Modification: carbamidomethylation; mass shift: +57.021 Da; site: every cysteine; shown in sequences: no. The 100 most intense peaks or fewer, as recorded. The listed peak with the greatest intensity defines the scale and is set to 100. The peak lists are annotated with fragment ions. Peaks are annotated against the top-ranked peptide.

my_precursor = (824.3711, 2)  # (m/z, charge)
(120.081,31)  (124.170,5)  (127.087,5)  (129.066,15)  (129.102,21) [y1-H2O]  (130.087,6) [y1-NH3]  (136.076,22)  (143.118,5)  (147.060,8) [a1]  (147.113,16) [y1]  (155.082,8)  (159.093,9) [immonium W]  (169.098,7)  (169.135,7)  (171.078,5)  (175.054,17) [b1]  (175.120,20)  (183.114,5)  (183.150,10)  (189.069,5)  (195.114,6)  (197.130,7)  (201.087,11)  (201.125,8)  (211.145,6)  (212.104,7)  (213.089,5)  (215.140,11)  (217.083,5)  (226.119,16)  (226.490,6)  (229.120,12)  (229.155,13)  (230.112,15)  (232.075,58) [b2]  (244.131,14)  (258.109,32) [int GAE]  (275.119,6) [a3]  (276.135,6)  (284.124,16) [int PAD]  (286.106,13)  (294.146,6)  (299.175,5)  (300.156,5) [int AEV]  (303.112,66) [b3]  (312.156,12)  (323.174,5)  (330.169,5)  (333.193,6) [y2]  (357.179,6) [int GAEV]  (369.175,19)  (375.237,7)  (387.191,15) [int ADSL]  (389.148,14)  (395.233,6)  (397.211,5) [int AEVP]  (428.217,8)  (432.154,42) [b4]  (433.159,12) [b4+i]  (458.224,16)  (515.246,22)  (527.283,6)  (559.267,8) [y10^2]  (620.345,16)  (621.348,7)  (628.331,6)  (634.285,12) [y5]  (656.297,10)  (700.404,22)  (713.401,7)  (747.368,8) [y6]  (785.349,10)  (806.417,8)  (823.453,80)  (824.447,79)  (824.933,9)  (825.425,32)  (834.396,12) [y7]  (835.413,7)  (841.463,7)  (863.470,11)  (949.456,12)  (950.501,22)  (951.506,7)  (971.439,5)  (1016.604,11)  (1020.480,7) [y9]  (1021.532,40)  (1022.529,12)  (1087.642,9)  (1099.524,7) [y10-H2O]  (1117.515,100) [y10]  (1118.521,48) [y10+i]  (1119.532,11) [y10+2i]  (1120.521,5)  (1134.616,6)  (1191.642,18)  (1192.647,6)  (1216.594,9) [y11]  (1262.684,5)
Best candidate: [Carbamyl]-MGAEVPADSLGDEWK (prob. 0.90)
Monoisotopic mass: 1646.7246 Da
Error: +1.8 ppm
Bond coverage: 11 of 14
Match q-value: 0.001
From protein: 40S ribosomal protein S6 (RPS6, A0ABP0B6W6)
Measured neutral mass: 1646.728 Da
Order not fixed by the main ion series: A7-D8, G11-E13

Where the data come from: Sample organism: Sporothrix sp. The proteins were cleaved with trypsin. Measured on Orbitrap Exploris 480 (HCD).